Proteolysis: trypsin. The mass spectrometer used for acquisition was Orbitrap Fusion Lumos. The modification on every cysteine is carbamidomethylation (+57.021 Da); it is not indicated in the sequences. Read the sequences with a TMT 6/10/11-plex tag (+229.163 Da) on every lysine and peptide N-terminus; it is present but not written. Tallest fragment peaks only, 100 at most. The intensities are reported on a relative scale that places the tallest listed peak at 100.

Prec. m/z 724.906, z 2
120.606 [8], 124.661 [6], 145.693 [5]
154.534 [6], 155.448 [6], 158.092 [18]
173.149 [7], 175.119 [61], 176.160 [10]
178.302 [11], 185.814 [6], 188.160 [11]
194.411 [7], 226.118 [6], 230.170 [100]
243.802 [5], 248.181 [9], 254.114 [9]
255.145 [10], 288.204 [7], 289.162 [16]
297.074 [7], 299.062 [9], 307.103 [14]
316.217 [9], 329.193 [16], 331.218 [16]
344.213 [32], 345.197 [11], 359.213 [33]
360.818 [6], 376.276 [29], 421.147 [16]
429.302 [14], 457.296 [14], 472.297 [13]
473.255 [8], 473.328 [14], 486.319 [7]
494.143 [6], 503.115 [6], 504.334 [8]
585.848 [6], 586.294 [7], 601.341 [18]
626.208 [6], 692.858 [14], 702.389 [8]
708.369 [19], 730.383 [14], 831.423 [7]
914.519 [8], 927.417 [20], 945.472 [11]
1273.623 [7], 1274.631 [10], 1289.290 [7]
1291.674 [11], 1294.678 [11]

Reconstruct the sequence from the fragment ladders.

The neutral mass calculated from the precursor m/z 724.906 and charge 2+ is 1447.797 Da.

b series read N-terminus first; origin at a proton (1.007):
b1 359.213: +358.206 = E with the terminal +229.16
b2 472.297: +113.084 = L/I
b3 601.341: +129.044 = E
b4 730.383: +129.042 = E
b5 831.423: +101.040 = T
b6 945.472: +114.049 = N
From the last b ion up to MH+ less water: 485.32 = a gap, perhaps K(+229.16) + Q

Together the steps give ELEETN{485.32}, with each open stretch written as its mass. Mass does not tell L from I, so L stands for either.

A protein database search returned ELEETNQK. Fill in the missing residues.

QK(tmt) weighs 485.316, for the gap of 485.32.
Whole peptide: calculated 1447.792 Da, measured 1447.797.

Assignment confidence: very strong
Assignments: 230.170 (intact tag) | 331.218 (a1) | 359.213 (b1) | 376.276 (y1) | 472.297 (b2) | 504.334 (y2) | 601.341 (b3) | 702.389 (a4) | 730.383 (b4) | 831.423 (b5) | 945.472 (b6)